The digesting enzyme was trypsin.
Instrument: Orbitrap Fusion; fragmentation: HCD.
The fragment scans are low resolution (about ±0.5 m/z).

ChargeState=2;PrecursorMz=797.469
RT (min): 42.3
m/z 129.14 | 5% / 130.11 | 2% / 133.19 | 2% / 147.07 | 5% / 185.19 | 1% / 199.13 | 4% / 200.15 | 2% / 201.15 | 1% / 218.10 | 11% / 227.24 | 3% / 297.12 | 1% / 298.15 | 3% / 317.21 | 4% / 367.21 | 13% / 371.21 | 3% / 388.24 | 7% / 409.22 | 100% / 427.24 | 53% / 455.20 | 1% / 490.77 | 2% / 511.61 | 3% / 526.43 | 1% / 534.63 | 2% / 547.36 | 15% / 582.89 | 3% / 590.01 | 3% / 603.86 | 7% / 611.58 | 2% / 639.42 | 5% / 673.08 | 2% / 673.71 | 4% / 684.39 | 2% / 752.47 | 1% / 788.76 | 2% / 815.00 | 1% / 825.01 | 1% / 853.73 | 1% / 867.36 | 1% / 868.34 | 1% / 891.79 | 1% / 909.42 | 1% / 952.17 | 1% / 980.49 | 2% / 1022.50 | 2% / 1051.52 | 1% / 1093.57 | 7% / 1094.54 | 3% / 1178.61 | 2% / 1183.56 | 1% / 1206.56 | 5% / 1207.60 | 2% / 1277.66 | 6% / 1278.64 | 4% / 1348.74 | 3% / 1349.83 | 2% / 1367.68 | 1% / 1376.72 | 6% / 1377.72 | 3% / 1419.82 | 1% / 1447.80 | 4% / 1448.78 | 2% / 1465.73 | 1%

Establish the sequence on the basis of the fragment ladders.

The 2+ precursor ion, m/z 797.469, has neutral mass 1592.923 Da.

y ladder as read from the C-terminus, with water plus a proton (19.018) as the base:
y1 147.07: +128.05 = K/Q
y2 218.10: +71.03 = A
y3 317.21: +99.11 = V
y4 388.24: +71.03 = A
Step from the last y ion to MH+: 1205.69 = a gap that this step does not resolve

We read the b series from the N-terminus, starting from a proton (1.007):
b2 227.24: +226.23 = a gap consistent with E + P, or L/I + L/I
b3 298.15: +70.91 = A
b? 1022.50: +724.35 = a gap that this step does not resolve
b? 1093.57: +71.07 = A
b? 1206.56: +112.99 = L/I
b? 1277.66: +71.10 = A
b? 1376.72: +99.06 = V
b? 1447.80: +71.08 = A
Subtracting water and the last b ion from MH+: 128.12 = K/Q

The steps fix {226.23}A{724.35}ALAVA(K/Q), where a mass stands for residues that they leave open. Mass does not tell L from I, so L stands for either.

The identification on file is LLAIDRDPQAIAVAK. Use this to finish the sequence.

226.23 = LL (calculated 226.168)
724.35 = IDRDPQ (calculated 724.350)
Total: 1592.925 Da calculated, 1592.923 Da from the precursor.

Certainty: 99%
What each peak is:
129.14	y1-H2O+
147.07	y1+
199.13	a2+
218.10	y2+
227.24	b2+
298.15	b3+
317.21	y3+
371.21	y4-NH3+
388.24	y4+
547.36	b10++
603.86	b11++
639.42	b12++
1022.50	b9+
1093.57	b10+
1094.54	b10+ M+1
1206.56	b11+
1207.60	b11+ M+1
1277.66	b12+
1348.74	a13+
1376.72	b13+
1377.72	b13+ M+1
1447.80	b14+
1448.78	b14+ M+1